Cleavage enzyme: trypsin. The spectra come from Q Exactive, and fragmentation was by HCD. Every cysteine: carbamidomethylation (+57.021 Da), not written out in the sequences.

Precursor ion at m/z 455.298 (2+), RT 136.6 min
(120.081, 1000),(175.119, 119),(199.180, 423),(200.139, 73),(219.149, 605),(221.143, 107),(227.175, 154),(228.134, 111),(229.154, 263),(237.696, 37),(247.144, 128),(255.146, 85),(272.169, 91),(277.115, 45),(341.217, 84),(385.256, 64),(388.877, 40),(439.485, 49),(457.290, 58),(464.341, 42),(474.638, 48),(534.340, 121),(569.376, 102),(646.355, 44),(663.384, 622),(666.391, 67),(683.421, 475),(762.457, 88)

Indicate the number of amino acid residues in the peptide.
8 residues in total.

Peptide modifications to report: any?
No, none to report.

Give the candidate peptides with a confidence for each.
LLNLALPR (very high, 99%)

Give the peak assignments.
y1 175.119
a2 199.180
b2 227.175
y2-NH3 255.146
y2 272.169
b3 341.217
y3 385.256
y5 569.376
y6-NH3 666.391
y6 683.421

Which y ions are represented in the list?
y1, y2, y3, y5 and y6.